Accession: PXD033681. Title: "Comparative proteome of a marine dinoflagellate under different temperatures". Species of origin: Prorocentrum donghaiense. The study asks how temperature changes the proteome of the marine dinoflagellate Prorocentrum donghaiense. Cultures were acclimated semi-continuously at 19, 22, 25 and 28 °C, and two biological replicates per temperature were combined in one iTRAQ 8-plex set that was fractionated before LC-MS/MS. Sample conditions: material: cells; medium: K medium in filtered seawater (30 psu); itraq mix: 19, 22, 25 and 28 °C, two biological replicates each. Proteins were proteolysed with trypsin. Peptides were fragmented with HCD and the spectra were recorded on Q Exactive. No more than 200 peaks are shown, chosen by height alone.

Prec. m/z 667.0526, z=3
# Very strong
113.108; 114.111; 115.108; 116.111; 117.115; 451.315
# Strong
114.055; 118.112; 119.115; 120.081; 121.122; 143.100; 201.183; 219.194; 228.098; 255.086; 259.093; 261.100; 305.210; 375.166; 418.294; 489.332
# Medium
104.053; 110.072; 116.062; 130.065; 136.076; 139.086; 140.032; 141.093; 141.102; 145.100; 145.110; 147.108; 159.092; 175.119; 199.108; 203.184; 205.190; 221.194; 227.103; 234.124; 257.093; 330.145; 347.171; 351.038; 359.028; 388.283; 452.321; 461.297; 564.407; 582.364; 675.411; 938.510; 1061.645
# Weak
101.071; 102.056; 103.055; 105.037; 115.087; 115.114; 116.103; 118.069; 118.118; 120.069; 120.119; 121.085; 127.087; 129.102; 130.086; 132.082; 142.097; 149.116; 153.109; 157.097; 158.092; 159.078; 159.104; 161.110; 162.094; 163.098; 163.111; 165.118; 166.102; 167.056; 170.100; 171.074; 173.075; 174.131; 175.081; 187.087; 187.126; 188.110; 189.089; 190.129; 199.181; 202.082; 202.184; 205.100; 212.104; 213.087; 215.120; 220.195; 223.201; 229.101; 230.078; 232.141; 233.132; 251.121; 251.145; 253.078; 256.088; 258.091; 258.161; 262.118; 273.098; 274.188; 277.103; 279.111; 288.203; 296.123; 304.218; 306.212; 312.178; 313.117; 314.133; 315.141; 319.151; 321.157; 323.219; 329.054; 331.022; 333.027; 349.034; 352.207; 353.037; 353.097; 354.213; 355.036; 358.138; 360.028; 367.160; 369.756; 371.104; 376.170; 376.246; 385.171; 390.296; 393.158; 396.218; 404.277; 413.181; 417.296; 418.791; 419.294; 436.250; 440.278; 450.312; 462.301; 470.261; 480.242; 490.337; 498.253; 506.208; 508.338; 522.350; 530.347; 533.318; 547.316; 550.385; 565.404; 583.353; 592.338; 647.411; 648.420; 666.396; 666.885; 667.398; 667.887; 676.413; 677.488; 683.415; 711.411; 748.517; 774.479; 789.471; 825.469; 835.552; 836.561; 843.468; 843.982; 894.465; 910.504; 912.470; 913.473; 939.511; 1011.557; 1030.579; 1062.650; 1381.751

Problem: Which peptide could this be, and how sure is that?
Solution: [Acetyl]-ANFMK[iTRAQ8plex]PESALLK[iTRAQ8plex]
Estimated confidence: secure
Competing matches: none found

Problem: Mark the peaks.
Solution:
- 114.111: tag reporter
- 113.108: tag reporter
- 116.111: tag reporter
- 451.315: y1
- 115.108: tag reporter
- 117.115: tag reporter
- 119.115: tag reporter
- 228.098: b2
- 118.112: tag reporter
- 121.122: tag reporter
- 305.210: cleaved tag
- 375.166: b3
- 564.407: y2
- 347.171: a3
- 1061.645: y7
- 104.053: M immonium
- 938.510: b5
- 452.321: y1 13C
- 1062.650: y7 13C
- 296.123: PES-18 internal
- 385.171: PESA internal
- 677.488: y3
- 939.511: b5 13C
- 314.133: PES internal
- 835.552: y5
- 102.056: E immonium
- 274.188: y2-17^2
- 115.114: tag reporter
- 229.101: b2 13C
- 376.170: b3 13C
- 118.118: tag reporter
- 836.561: y5 13C
- 393.158: NFM internal
- 498.253: PESAL internal
- 358.138: b3-17
- 116.103: tag reporter
- 748.517: y4
- 120.119: tag reporter
- 306.212: cleaved tag 13C
- 506.208: b4